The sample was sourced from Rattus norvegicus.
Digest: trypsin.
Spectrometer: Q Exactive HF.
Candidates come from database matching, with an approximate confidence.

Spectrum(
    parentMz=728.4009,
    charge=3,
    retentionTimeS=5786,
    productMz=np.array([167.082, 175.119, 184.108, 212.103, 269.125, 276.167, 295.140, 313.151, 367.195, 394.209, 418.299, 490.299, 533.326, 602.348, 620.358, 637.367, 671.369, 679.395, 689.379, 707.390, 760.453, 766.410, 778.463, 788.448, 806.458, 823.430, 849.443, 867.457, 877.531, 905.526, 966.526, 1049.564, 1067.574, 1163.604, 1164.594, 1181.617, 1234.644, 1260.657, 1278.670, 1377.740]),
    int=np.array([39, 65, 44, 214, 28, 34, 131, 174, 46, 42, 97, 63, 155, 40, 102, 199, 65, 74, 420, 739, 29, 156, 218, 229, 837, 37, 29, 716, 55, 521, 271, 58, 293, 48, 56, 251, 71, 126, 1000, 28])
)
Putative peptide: (tmtpro)-LDSSVVPNTVTEFTITR (99%)
Chemical formula: C90[13C]7H160N22[15N]2O32
Calculated mass: 2182.1806 Da
Precursor mass error: +0.1 ppm
Explained intensity: 95%
Bonds covered: 15 of 16
Annotated peaks: y(1)+ +R at 175.119, y(2)+ +T at 276.167, y(4)+ +TI at 490.299, y(5)+ +F at 637.367, y(6)+ +E at 766.410, y(7)+ +T at 867.457, y(8)+ +V at 966.526, y(9)+ +T at 1067.574, y(10)+ +N at 1181.617, y(11)+ +P at 1278.670, y(12)+ +V at 1377.740, y(12)++ at 689.379, b(1)+ +(tmtpro)-L at 418.299, b(2)+ +D at 533.326, b(3)+ +S at 620.358, b(4)+ +S at 707.390, b(5)+ +V at 806.458, b(6)+ +V at 905.526, y(7)-H2O+ at 849.443, y(9)-H2O+ at 1049.564, y(10)-H2O+ at 1163.604, y(10)-NH3+ at 1164.594, y(11)-H2O+ at 1260.657, b(3)-H2O+ at 602.348, b(5)-H2O+ at 788.448, a(4)+ at 679.395, a(5)+ at 778.463, a(6)+ at 877.531, internal-PN-CO at 184.108, internal-PN at 212.103, internal-PNT-H2O at 295.140, internal-PNT at 313.151